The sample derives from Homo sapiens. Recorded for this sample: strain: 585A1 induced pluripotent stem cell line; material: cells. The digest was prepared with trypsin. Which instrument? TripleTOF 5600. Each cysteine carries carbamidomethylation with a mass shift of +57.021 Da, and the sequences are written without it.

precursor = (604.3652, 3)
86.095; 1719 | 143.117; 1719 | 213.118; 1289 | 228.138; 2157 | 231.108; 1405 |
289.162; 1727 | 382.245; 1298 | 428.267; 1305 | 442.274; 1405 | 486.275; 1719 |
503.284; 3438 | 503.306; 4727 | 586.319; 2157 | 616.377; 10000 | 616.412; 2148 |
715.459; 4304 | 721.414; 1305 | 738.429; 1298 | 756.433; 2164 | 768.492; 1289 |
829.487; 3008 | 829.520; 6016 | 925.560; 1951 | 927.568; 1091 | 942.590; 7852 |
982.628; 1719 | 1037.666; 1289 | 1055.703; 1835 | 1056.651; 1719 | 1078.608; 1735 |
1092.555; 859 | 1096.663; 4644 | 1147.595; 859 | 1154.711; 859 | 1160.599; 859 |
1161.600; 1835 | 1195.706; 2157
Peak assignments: 289.16 (y_2 +NR) | 503.28 (y_4 +TL) | 616.38 (y_5 +L) | 715.46 (y_6 +V) | 829.49 (y_7 +N) | 942.59 (y_8 +L) | 1154.71 (y_10 +VL) | 756.43 (b_8) | 1195.71 (b_12) | 486.28 (y_4-NH3) | 925.56 (y_8-NH3) | 1037.67 (y_9-H2O) | 738.43 (b_8-H2O) | 1078.61 (b_11-H2O) | 143.12 (a_2) | 86.10 (L/I immonium)
Candidate sequences: {"GLSGLTQVLLNVLTLNR": 0.99}
Modified residues: none
Chemical formula: C80H143N23O24
Calculated mass: 1810.0676 Da
Precursor mass error: +3.4 ppm
Bond coverage: 8 of 16
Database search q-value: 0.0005
Source protein: Glutathione hydrolase 7 (GGT7, Q9UJ14)
Residues: 569-585
Residues the ladder does not order: G1-Q7, T14-L15, N16-R17